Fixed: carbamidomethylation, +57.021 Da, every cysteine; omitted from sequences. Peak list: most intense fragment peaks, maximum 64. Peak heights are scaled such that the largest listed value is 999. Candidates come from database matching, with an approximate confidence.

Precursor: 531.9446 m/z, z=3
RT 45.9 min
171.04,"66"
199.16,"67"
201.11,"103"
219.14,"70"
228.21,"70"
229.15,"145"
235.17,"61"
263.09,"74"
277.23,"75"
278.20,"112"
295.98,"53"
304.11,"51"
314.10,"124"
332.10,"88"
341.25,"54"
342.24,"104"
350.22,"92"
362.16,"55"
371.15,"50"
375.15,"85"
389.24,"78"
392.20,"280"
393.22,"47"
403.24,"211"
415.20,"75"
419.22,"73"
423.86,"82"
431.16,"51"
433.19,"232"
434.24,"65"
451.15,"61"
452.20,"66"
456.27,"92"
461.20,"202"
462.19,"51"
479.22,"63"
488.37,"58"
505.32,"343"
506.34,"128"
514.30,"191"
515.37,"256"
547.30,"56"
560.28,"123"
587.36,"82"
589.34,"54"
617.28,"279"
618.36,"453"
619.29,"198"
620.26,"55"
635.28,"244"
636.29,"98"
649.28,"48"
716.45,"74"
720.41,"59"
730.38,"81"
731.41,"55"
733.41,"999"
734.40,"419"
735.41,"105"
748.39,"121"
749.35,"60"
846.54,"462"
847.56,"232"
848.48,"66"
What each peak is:
- b2-H2O, 199.16
- y2, 278.20
- a3, 304.11
- b3-H2O, 314.10
- b3, 332.10
- y3-NH3 or b7++, 375.15
- y3, 392.20
- y3 M+1, 393.22
- y7++, 423.86
- b4-H2O, 461.20
- b4-H2O M+1, 462.19
- b4, 479.22
- y4, 505.32
- y4 M+1, 506.34
- b5-H2O, 560.28
- b6-H2O, 617.28
- y5, 618.36
- y5 M+1, 619.29
- b6, 635.28
- b6 M+1, 636.29
- b7-H2O, 730.38
- y6, 733.41
- y6 M+1, 734.40
- b7, 748.39
- b7 M+1, 749.35
- y7, 846.54
- y7 M+1, 847.56
Call: ESDFVGIIDLLNMK, confident, 99%
Modified residues: none | Elemental formula: C71H116N16O23S | Calculated monoisotopic mass: 1592.8120 Da | Mass error: -0.0 ppm | Matched intensity: 63% | Bonds covered: 9 of 13 | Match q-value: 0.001 | Precursor neutral mass: 1592.812 Da

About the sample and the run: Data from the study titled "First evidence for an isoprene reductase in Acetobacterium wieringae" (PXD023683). The sample: organism: enrichment culture (Acetobacterium wieringae and Comamonas sp.); material: cells; medium: H2/bicarbonate minimal medium; treatment: isoprene; time: 10 days. Peptides were produced with trypsin as the protease. The measurements used Orbitrap Fusion Lumos as the mass spectrometer and HCD for fragmentation. Fragment masses are of low resolution, good to about 0.5 m/z.